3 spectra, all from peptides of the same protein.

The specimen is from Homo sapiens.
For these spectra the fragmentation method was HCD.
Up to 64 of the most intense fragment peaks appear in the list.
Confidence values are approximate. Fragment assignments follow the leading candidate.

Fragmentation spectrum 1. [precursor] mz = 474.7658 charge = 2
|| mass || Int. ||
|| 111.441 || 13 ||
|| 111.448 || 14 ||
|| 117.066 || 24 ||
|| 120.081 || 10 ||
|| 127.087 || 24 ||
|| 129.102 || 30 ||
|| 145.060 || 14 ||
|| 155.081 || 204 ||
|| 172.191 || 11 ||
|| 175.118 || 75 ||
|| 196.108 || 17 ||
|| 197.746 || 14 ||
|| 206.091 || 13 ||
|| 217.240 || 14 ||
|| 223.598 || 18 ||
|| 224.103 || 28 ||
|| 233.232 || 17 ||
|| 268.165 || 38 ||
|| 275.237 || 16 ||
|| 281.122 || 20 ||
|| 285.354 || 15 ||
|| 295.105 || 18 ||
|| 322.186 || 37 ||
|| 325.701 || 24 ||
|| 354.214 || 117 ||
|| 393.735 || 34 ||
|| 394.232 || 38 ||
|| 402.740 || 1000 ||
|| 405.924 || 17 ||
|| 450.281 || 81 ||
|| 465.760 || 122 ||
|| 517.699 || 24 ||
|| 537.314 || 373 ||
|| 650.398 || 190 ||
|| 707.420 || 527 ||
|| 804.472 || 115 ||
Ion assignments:
117.066: a2
120.081: imm F
127.087: internal-PG-CO
145.060: b2
155.081: internal-PG
175.118: y1
224.103: b3-H2O
268.165: internal-PGL
281.122: b4-H2O
322.186: y2
325.701: y5^2+
354.214: y6^2+
393.735: y7-H2O^2+
402.740: y7^2+
450.281: y3
465.760: p-H2O^2+
537.314: y4
650.398: y5
707.420: y6
804.472: y7
Plausible peptides:
  GSPGLSKFR (99%)

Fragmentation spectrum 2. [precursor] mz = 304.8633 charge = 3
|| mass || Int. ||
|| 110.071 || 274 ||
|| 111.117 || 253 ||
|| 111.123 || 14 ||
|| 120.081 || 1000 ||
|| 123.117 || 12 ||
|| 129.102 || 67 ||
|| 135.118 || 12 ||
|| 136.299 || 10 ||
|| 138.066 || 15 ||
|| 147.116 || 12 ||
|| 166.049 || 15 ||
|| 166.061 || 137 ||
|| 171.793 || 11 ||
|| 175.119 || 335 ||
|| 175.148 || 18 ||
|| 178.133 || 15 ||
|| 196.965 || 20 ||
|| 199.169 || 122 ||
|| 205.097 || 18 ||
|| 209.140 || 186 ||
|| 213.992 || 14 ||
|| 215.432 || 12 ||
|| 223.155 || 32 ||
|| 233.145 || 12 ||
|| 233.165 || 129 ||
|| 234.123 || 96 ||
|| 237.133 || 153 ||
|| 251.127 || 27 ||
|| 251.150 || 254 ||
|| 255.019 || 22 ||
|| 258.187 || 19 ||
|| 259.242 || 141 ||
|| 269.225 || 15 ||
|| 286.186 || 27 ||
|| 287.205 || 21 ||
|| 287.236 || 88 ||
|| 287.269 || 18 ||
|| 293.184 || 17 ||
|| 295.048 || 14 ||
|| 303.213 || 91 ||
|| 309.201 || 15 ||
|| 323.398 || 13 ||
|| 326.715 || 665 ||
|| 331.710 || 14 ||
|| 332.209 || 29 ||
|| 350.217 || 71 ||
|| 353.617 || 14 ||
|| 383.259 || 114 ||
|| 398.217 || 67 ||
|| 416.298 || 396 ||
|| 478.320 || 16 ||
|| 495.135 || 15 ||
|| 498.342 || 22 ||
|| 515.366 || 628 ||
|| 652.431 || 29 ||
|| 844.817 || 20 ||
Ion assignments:
110.071: imm H
120.081: imm F
175.119: y1
209.140: internal-HV-CO
223.155: internal-IH-CO
233.165: a2
237.133: internal-HV
251.150: internal-IH
258.187: y4^2+
286.186: y2-NH3
303.213: y2
326.715: y5^2+
350.217: internal-IHV
383.259: y6^2+
398.217: b3
416.298: y3
498.342: y4-NH3
515.366: y4
652.431: y5
Plausible peptides:
  FIHVLKR (99%)

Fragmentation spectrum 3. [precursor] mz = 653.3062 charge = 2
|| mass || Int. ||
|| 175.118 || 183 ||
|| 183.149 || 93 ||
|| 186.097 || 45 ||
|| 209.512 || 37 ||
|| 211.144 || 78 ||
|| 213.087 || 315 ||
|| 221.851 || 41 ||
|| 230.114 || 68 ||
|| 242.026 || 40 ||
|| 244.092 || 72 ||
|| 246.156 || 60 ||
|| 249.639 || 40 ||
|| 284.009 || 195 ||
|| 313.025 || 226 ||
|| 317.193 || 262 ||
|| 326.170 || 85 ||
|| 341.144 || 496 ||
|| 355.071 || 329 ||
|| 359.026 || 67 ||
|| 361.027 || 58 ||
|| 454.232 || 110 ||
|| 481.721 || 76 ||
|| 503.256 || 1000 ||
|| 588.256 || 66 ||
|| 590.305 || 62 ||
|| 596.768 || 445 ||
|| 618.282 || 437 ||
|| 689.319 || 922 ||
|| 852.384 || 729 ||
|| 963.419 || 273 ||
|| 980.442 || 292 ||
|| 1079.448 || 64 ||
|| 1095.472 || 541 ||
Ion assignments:
175.118: y1
183.149: a2
211.144: b2
213.087: internal-PD
244.092: internal-DQ
246.156: y2
317.193: y3
326.170: b3
341.144: internal-PDQ
454.232: b4
481.721: y9-H2O^2+
503.256: y5
588.256: y11-NH3^2+
596.768: y11^2+
618.282: y6
689.319: y7
852.384: y8
963.419: y9-NH3
980.442: y9
1095.472: y10
Plausible peptides:
  LPDQYADGEAAR (99%)

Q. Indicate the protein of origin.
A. Glycine N-methyltransferase (GNMT, Q14749).

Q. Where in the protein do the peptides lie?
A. LPDQYADGEAAR (18-29), GSPGLSKFR (234-242), FIHVLKR (287-293).

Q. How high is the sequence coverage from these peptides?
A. Residue count: 28 covered of 295 total (9%).